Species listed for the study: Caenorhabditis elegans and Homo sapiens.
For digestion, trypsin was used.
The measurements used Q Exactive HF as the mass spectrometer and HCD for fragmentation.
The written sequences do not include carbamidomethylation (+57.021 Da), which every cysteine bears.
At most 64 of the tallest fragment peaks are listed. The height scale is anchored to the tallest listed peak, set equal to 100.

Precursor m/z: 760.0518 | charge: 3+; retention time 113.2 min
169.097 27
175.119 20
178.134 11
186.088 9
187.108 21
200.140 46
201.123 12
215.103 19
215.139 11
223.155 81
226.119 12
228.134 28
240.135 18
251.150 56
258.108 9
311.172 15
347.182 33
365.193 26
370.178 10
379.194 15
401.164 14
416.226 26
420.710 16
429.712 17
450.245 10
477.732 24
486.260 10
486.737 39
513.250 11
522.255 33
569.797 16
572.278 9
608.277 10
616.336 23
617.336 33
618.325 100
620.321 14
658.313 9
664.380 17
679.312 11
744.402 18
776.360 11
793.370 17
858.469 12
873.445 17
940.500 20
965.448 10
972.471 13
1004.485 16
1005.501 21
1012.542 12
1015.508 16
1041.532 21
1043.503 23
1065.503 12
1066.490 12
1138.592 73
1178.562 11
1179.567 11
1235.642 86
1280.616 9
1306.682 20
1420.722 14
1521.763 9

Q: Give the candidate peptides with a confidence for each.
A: HINPTGHTNAPPTFETLFGAR
Assignment confidence: 99%

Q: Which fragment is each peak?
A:
  175.119 y1
  450.245 y4
  664.380 y6
  940.500 y8
  1041.532 y9
  1138.592 y10
  569.797 y10++
  1235.642 y11
  618.325 y11++
  1306.682 y12
  1420.722 y13
  1521.763 y14
  251.150 b2
  365.193 b3
  620.321 b6
  379.194 b7++
  429.712 b8++
  972.471 b9
  486.737 b9++
  1043.503 b10
  522.255 b10++
  1005.501 y19-H2O++
  347.182 b3-H2O
  420.710 b8-H2O++
  477.732 b9-H2O++
  513.250 b10-H2O++
  223.155 a2
  1015.508 a10
  169.097 int AP
  186.088 int NA
  200.140 int IN-CO
  215.139 int TL
  228.134 int IN
  608.277 int PTGHTN

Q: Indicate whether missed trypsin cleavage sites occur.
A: Zero missed sites.

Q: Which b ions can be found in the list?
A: b2, b3, b6, b7, b8, b9 and b10.